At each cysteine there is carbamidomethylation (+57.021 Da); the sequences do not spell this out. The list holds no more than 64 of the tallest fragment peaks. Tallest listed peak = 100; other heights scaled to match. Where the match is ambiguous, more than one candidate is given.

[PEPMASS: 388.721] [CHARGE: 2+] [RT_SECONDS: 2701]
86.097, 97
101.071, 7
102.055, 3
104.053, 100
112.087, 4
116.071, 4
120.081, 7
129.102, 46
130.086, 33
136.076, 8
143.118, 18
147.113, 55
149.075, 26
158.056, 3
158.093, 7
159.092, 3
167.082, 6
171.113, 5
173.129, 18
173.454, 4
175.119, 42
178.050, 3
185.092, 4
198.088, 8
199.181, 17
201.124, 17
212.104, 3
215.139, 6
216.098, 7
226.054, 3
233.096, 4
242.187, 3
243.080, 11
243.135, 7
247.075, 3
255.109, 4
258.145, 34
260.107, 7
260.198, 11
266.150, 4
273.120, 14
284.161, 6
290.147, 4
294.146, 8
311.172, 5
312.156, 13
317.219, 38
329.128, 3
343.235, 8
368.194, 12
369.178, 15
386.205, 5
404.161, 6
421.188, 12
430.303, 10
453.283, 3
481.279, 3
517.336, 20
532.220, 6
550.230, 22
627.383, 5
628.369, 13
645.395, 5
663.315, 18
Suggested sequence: MQSIGIK [very strong, 99%]
Bond coverage: 6 of 6; Taxon: Fusobacterium nucleatum; Observed mass: 775.427 Da; Order not shown by the fragments: none
Ion assignments:
y1: 147.113
y2: 260.198
y3: 317.219
y4: 430.303
y5: 517.336
y6: 645.395
b2: 260.107
y1-H2O: 129.102
y1-NH3: 130.086
y2-H2O: 242.187
y6-H2O: 627.383
y6-NH3: 628.369
b2-NH3: 243.080
b3-H2O: 329.128
internal IG-CO: 143.118
internal IG: 171.113
internal SI-CO: 173.129
internal QS-H2O: 198.088
internal SI: 201.124
internal QS: 216.098
internal SIG: 258.145
internal QSIG: 386.205
Imm-L/I: 86.097
Imm-Q: 101.071
Imm-M: 104.053

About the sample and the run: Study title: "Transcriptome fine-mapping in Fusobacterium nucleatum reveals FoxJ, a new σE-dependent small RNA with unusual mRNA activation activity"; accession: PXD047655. The sample is from Fusobacterium nucleatum subsp. nucleatum ATCC 23726. Experimental condition: strain: ATCC 23726; material: cells; genome: NZ_CP028109.1. Proteolysis was carried out with trypsin. The measurements used Orbitrap Fusion as the mass spectrometer and HCD for fragmentation.